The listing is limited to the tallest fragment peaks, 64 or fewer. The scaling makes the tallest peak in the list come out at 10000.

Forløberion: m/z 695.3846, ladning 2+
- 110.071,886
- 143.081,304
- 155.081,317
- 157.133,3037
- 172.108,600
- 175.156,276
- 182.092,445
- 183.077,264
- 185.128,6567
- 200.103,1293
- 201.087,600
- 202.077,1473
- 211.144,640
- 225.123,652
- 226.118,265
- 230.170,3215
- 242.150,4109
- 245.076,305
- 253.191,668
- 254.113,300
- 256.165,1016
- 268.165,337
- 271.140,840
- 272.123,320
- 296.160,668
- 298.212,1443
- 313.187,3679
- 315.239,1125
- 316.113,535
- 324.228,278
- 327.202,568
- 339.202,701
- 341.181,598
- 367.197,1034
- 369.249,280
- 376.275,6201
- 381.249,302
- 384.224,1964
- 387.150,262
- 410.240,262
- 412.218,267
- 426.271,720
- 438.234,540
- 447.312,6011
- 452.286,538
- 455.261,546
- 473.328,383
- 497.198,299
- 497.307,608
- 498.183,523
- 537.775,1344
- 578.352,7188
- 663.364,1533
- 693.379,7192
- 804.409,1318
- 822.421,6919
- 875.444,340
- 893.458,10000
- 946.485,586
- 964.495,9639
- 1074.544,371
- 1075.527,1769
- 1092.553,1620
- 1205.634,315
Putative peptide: LAIQAAEDMAK[TMT6plex]
Confidence: 50%
Other candidates: LALQAAEDMAK[TMT6plex] (50%)
Peaks accounted for under the best match:
893.46	y6
964.50	y7
693.38	y4
578.35	y3
822.42	y5
185.13	b2
376.28	y1
447.31	y2
242.15	int IQ
313.19	int AIQ
230.17	intact tag
157.13	a2
384.22	int AIQA
1075.53	y8-NH3
1092.55	y8
298.21	b3
537.78	y8-H2O(2+)
804.41	y5-H2O
200.10	int QA
271.14	int QAA
426.27	b4
497.31	b5
172.11	int QA-CO
201.09	int AE
946.49	y7-H2O
316.11	int AED
1074.54	y8-H2O
875.44	y6-H2O
272.12	int AAE
1205.63	y9
245.08	int ED
143.08	int AA
254.11	int AAE-H2O
183.08	int AE-H2O
387.15	int AAED

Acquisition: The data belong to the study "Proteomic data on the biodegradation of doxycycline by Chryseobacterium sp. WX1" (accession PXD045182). Species of origin: Chryseobacterium sp. P567. The sample: strain: WX1; material: cells; time: 24 h; medium: doxycycline degradation medium. Proteins were digested with trypsin. Fragmentation was carried out by HCD, with Orbitrap Exploris 480 as the instrument.